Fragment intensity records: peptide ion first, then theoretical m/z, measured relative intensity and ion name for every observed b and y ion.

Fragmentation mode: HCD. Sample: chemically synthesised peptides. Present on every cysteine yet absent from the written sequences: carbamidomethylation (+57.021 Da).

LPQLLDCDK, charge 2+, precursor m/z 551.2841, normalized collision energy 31
> 147.113,40 <y1>
> 211.144,50 <b2>
> 262.140,20 <y2>
> 325.644,10 <y5++>
> 339.203,90 <b3>
> 422.170,90 <y3>
> 446.216,20 <y7++>
> 452.287,50 <b4>
> 494.742,999 <y8++>
> 537.197,110 <y4>
> 650.281,180 <y5>
> 680.398,20 <b6>
> 763.365,280 <y6>
> 891.424,160 <y7>
> 988.477,100 <y8>

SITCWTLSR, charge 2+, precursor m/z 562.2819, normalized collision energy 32
> 175.119,70 <y1>
> 201.123,280 <b2>
> 262.151,80 <y2>
> 302.171,70 <b3>
> 375.235,90 <y3>
> 411.700,70 <y6++>
> 462.224,60 <y7++>
> 476.283,280 <y4>
> 662.362,609 <y5>
> 822.393,380 <y6>
> 923.440,999 <y7>

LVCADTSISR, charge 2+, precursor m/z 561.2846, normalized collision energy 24
> 175.119,10 <y1>
> 213.160,410 <b2>
> 262.151,40 <y2>
> 373.190,180 <b3>
> 375.235,20 <y3>
> 444.228,30 <b4>
> 455.208,999 <y8++>
> 462.267,60 <y4>
> 504.743,150 <y9++>
> 559.254,20 <b5>
> 563.315,100 <y5>
> 678.342,210 <y6>
> 749.379,320 <y7>
> 909.409,909 <y8>
> 1008.478,30 <y9>

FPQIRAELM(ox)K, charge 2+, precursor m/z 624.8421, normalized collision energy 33
> 147.113,349 <y1>
> 245.128,111 <b2>
> 294.148,190 <y2>
> 373.187,63 <b3>
> 407.232,111 <y3>
> 421.730,48 <b7++>
> 478.272,206 <b8++>
> 486.271,16 <b4>
> 502.781,79 <y8++>
> 551.308,999 <y9++>
> 607.312,48 <y5>
> 642.372,63 <b5>
> 713.409,32 <b6>
> 763.413,79 <y6>
> 842.452,285 <b7>
> 876.497,95 <y7>
> 955.536,301 <b8>
> 1004.556,174 <y8>
> 1101.609,63 <y9>
> 1102.571,127 <b9>

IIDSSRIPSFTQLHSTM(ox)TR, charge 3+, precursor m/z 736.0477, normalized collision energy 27
> 175.119,400 <y1>
> 374.674,400 <y6++>
> 431.216,200 <y7++>
> 524.250,200 <y4>
> 611.282,799 <y5>
> 748.341,999 <y6>
> 785.452,200 <b7>
> 798.431,400 <b14++>
> 861.425,200 <y7>
> 990.484,999 <y17++>
> 1047.026,200 <y18++>
> 1116.605,200 <b10>
> 1458.795,200 <b13>

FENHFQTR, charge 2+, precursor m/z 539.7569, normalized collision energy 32
> 175.119,200 <y1>
> 276.167,170 <y2>
> 277.118,390 <b2>
> 344.680,539 <y5++>
> 391.161,80 <b3>
> 401.701,789 <y6++>
> 404.225,370 <y3>
> 466.223,390 <y7++>
> 528.220,140 <b4>
> 551.294,999 <y4>
> 675.289,50 <b5>
> 688.353,500 <y5>
> 802.395,799 <y6>
> 904.395,30 <b7>
> 931.438,140 <y7>

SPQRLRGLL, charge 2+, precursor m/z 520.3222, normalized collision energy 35
> 132.102,509 <y1>
> 185.092,339 <b2>
> 245.186,94 <y2>
> 364.250,94 <y6++>
> 369.722,999 <b6++>
> 398.233,358 <b7++>
> 428.280,113 <y7++>
> 454.775,528 <b8++>
> 458.309,264 <y4>
> 469.252,245 <b4>
> 476.806,245 <y8++>
> 571.393,584 <y5>
> 582.336,113 <b5>

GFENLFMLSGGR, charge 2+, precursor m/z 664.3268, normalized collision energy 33
> 175.119,60 <y1>
> 205.097,240 <b2>
> 232.140,30 <y2>
> 289.162,120 <y3>
> 334.140,60 <b3>
> 376.194,320 <y4>
> 448.183,60 <b4>
> 489.278,310 <y5>
> 561.267,110 <b5>
> 620.318,589 <y6>
> 708.335,20 <b6>
> 767.387,999 <y7>
> 880.471,200 <y8>
> 994.514,270 <y9>
> 1123.556,120 <y10>

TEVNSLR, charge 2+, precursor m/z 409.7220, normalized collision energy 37
> 175.119,430 <y1>
> 231.098,440 <b2>
> 288.203,80 <y2>
> 375.235,170 <y3>
> 489.278,549 <y4>
> 588.346,999 <y5>
> 717.389,180 <y6>

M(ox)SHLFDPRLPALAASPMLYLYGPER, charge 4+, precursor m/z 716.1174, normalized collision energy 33
> 175.119,150 <y1>
> 311.153,20 <y5++>
> 372.134,70 <b3>
> 401.214,150 <y3>
> 458.236,699 <y4>
> 485.218,80 <b4>
> 619.816,20 <y10++>
> 621.299,999 <y5>
> 632.286,40 <b5>
> 641.324,90 <b11++>
> 697.866,200 <b12++>
> 733.385,230 <b13++>
> 734.383,480 <y6>
> 747.313,599 <b6>
> 768.903,210 <b14++>
> 812.419,400 <b15++>
> 853.436,20 <b23+++>
> 860.946,50 <b16++>
> 876.465,30 <y23+++>
> 897.446,440 <y7>
> 905.476,20 <y24+++>
> 926.466,380 <b17++>
> 931.498,20 <y17++>
> 983.008,120 <b18++>
> 1010.531,170 <y8>
> 1064.540,50 <b19++>
> 1141.571,60 <y9>
> 1238.624,50 <y10>
> 1394.725,20 <b12>
> 1536.799,20 <b14>
> 1623.831,20 <b15>